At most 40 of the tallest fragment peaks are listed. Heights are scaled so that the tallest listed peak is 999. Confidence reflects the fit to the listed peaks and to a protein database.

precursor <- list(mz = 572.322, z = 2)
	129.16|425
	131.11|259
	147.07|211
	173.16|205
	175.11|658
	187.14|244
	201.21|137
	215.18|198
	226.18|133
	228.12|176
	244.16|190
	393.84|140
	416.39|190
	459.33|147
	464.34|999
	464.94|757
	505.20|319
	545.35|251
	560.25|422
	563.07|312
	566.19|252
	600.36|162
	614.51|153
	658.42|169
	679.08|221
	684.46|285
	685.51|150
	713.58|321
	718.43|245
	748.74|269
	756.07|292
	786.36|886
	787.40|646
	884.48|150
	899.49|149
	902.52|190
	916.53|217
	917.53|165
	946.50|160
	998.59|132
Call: LNEEIERLK - secure
PTMs: none
Theoretical neutral mass: 1142.6295 Da
Backbone bonds with an ion: 6 of 8
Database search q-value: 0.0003
From protein: Serine/threonine-protein kinase MRCK beta (CDC42BPB, Q9Y5S2)
Position in protein: 490-498
Interpreted peaks: {"129.16": "y1-H2O", "563.07": "precursor-H2O++", "545.35": "y4", "916.53": "y7", "147.07": "y1", "416.39": "y3", "228.12": "b2", "658.42": "y5", "884.48": "b7", "899.49": "y7-NH3"}

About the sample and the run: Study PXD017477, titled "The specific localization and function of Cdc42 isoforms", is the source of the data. Biological source: Homo sapiens. The protease here was trypsin. Instrument: Orbitrap Fusion (fragmentation by HCD). Expect fragment mass errors of up to 0.5 m/z.